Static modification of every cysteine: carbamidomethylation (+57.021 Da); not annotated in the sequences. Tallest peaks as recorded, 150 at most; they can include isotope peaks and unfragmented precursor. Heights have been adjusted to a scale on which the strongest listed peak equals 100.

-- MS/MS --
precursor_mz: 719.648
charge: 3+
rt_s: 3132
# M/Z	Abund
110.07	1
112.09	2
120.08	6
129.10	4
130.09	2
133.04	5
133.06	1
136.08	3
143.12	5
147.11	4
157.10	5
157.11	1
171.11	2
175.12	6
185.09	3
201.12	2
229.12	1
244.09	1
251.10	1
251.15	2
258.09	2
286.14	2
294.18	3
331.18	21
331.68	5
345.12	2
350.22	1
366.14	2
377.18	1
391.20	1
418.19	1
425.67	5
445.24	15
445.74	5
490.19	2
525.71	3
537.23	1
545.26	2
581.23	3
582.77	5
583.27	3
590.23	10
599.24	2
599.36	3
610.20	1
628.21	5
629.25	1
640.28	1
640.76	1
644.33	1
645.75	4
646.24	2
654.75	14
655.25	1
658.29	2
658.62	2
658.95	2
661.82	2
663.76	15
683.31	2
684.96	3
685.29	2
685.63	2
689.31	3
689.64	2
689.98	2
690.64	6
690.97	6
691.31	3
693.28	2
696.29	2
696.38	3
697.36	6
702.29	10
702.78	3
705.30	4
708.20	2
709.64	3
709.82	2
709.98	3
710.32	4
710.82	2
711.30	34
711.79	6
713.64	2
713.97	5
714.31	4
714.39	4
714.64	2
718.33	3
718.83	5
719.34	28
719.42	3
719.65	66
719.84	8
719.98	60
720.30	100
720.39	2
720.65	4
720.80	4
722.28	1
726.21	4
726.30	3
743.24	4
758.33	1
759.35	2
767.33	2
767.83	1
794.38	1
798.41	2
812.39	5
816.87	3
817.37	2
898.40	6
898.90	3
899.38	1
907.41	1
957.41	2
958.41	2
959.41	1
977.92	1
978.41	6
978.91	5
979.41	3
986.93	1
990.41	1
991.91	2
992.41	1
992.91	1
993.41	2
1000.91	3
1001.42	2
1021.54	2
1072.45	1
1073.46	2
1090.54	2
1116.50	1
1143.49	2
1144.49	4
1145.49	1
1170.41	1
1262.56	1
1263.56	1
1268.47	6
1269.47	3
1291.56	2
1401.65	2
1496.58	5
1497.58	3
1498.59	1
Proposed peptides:
  SPCYVDRDCDLDVACRR [0.99]
PTMs: only the fixed ones; Formula: C85H137N29O31S3; Calculated mass: 2155.9197 Da; Share of listed intensity explained: 42%; Cleavages seen: 9 of 16; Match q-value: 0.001; Protein: Aldehyde dehydrogenase family 3 member A2 (ALDH3A2, A0A3Q1LJ52); Protein's organism: Bos taurus; Measured neutral mass: 2155.922 Da; Residues whose order the peaks leave open: Y4-D6, C9-D10, L11-D12, V13-R16
Peak identities:
precursor^3	719.65
precursor^3 isotope	719.98
y5^2	331.18
y7^2	445.24
y16^3	690.64
b10	1268.47
y1	175.12
y16^3 isotope	690.97
y15-NH3^2	978.41
y14-NH3^2	898.40
a2	157.10
y15-NH3^2 isotope	978.91
b12	1496.58
y5^2 isotope	331.68
C(cam) immonium	133.04
y9^2	582.77
y7^2 isotope	445.74
precursor-NH3^3	713.97
precursor-NH3^3 isotope	714.31
y13-NH3^2	816.87
b10 isotope	1269.47
b12 isotope	1497.58
Y immonium	136.08
y16^3 2nd isotope	691.31
y9^2 isotope	583.27
y15-NH3^2 2nd isotope	979.41
b2	185.09
y14-NH3^2 isotope	898.90
precursor-NH3^3 2nd isotope	714.64
y15^3	658.29
precursor-H2O^3	713.64
y12-NH3^2	767.33
b8	993.41
y13-NH3^2 isotope	817.37
y4-NH3	545.26
int DVA	286.14
y15^3 2nd isotope	658.95
y11-NH3^2	709.82
y6-NH3	759.35
R-NH3 immonium	112.09
b16^2	991.91
y15^3 isotope	658.62
b3	345.12
y15^2	986.93
y5-NH3	644.33
b16^2 isotope	992.41
y10^2	640.28
b12 2nd isotope	1498.59
y12-NH3^2 isotope	767.83
b6	722.28
y1-H2O	157.11
b16^2 2nd isotope	992.91
y15-H2O^2	977.92

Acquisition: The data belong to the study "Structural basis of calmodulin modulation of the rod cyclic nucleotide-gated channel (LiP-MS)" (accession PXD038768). Sample: Bos taurus. Sample details: material: rod outer segment membranes. Cleavage enzyme: trypsin. Instrument = Orbitrap Exploris 480; fragmentation = HCD.